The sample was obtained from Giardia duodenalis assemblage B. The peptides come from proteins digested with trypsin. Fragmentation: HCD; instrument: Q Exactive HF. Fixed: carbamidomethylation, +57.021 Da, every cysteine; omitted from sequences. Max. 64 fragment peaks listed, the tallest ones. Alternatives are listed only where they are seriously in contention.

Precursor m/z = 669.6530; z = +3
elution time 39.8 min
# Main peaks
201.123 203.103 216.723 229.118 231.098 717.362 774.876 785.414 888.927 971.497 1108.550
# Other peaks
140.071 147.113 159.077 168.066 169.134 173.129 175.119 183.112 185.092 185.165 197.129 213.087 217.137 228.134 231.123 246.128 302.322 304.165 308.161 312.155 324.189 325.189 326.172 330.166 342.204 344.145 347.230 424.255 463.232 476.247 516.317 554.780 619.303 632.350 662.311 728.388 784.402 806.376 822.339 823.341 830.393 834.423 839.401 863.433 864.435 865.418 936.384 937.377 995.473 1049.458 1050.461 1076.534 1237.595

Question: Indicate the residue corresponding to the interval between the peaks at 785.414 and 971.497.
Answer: The gap comes to 186.083. The residue that fits is tryptophan (W), residue mass 186.079.

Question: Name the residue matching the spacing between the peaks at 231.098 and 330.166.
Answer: Here the gap is 99.068, a match for valine (V) with its residue mass of 99.068.

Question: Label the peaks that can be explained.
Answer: 231.098 b(2), 203.103 a(2), 717.362 y(12)²⁺, 785.414 y(7), 971.497 y(8), 888.927 y(15)²⁺, 201.123 int EV-CO, 1108.550 y(9), 229.118 int EV, 774.876 y(13)²⁺, 839.401 y(14)²⁺, 169.134 int PV-CO, 516.317 y(4), 175.119 y(1), 554.780 y(9)²⁺, 830.393 y(14)-H2O²⁺, 1237.595 y(10), 728.388 y(6), 213.087 b(2)-H2O, 619.303 y(10)²⁺, 326.172 int PVE, 330.166 b(3), 344.145 int VED, 197.129 int PV, 304.165 y(2), 312.155 b(3)-H2O, 463.232 int PVEH, 324.189 int LVE-H2O, 308.161 int PVE-H2O, 342.204 int LVE

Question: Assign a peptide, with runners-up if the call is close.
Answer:
1) TEVEDPVEHWGPDLVER - 0.99

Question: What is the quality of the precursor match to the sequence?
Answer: m/z calculated: 669.6533. Resulting error: -0.5 ppm.